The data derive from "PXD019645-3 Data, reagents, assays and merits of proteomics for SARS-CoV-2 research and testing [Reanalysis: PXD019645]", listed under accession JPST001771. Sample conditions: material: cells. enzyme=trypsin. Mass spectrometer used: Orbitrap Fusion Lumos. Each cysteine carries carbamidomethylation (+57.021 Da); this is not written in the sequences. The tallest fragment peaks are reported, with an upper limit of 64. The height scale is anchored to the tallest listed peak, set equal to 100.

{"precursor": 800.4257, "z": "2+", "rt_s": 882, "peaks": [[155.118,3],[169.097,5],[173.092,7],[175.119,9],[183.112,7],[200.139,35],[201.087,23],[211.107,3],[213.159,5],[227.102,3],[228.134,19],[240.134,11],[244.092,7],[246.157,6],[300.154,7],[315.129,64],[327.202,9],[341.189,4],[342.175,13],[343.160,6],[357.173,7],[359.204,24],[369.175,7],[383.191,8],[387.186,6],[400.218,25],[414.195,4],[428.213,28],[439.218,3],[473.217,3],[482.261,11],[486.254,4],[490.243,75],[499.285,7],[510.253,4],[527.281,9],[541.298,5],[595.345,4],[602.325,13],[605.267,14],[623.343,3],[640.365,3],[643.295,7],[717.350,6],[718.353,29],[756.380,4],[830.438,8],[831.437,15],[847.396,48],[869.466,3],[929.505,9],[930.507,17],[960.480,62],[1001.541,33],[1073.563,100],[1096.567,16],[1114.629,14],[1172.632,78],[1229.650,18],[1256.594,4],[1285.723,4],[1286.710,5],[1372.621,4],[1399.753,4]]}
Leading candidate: AENIVLLELDMPSR 0.99
Monoisotopic mass: 1598.8338 Da | Mass error: +1.9 ppm | Cleavages seen: 11 of 13 | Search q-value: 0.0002 | Residues whose order the peaks leave open: A1-E2, P12-S13
Explained peaks: 173.092 [a2] | 175.119 [y1] | 200.139 [NI-CO internal] | 201.087 [b2] | 213.159 [IV internal] | 228.134 [NI internal] | 244.092 [EN internal] | 315.129 [b3] | 327.202 [NIV internal] | 341.189 [y3-H2O] | 342.175 [y3-NH3] | 357.173 [ENI internal] | 359.204 [y3] | 400.218 [a4] | 428.213 [b4] | 473.217 [y4-NH3] | 490.243 [y4] | 499.285 [a5] | 510.253 [b5-NH3] | 527.281 [b5] | 605.267 [y5] | 623.343 [b6-NH3] | 640.365 [b6] | 718.353 [y6] | 847.396 [y7] | 960.480 [y8] | 1073.563 [y9] | 1172.632 [y10] | 1285.723 [y11] | 1399.753 [y12]